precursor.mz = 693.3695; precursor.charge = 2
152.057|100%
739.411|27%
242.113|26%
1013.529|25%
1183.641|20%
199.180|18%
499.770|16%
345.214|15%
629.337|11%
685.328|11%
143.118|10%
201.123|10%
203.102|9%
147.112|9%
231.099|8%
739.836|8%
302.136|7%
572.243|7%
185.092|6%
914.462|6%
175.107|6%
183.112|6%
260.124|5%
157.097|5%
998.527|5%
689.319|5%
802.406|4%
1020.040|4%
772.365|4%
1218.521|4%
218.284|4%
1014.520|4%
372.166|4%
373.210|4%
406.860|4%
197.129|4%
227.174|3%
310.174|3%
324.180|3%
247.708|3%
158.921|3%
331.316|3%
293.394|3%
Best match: TTGIVETQFVYK (99%)
Elemental formula: C64H100N14O20
Precursor mass error: +0.4 ppm
Explained intensity: 31%
Bond coverage: 6 of 11
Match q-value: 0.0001
From protein: Guanine nucleotide-binding protein alpha-16 subunit (gpa-16, Q9N2V6)
Taxon: Caenorhabditis elegans
Stretches of unproven order: E6-V10
Fragment ions: 242.113 b3-H2O; 1013.529 y8; 1183.641 y10; 345.214 a4; 203.102 b2; 147.112 y1; 185.092 b2-H2O; 914.462 y7; 175.107 a2; 260.124 b3; 373.210 b4; 310.174 y2

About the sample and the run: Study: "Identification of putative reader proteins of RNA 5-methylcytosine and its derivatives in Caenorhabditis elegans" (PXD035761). The sample derives from Caenorhabditis elegans. Experimental condition: material: whole worm lysate, RNA bait pulldown; time: gravid adult; medium: NGM plates with E. coli HB101. Digestion was done with trypsin. MS instrument: Q Exactive. Note that fragments of known charge are reported as if singly charged.